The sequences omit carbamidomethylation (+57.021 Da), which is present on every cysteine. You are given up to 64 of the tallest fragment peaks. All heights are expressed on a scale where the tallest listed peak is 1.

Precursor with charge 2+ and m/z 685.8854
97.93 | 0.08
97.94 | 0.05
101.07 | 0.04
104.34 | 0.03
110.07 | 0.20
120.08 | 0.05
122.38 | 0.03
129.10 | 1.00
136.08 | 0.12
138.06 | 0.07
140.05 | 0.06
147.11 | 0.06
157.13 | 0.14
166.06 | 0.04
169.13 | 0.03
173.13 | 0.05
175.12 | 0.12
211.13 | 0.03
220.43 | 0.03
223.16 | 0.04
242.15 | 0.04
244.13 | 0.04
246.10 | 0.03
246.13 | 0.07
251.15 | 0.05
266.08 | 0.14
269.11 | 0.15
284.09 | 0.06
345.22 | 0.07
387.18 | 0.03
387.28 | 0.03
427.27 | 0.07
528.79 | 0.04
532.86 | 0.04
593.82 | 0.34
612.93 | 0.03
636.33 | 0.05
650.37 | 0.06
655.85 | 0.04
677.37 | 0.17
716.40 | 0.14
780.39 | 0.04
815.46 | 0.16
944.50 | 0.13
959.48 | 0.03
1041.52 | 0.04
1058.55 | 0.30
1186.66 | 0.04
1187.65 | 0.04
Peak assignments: 175.12 y1 | 345.22 y3 | 716.40 y6 | 815.46 y7 | 944.50 y8 | 1058.55 y9 | 593.82 y10^2 | 650.37 y11^2 | 427.27 b4 | 1041.52 y9-NH3 | 157.13 a2 | 677.37 precursor-NH3^2
Suggested sequence: ALKNEVELEGLR
P(correct): 99%
Mods: none | Theoretical neutral mass: 1369.7565 Da | Explained intensity: 37% | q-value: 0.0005 | Protein: Xaa-Pro aminopeptidase 1 (NEMVEDRAFT_v1g173120, A7SQ75) | Residues: 346-357 | Protein's organism: Nematostella vectensis

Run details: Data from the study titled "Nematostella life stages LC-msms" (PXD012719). The origin of the sample is Nematostella vectensis. enzyme=trypsin. Tandem mass spectra were obtained on Q Exactive by means of HCD fragmentation.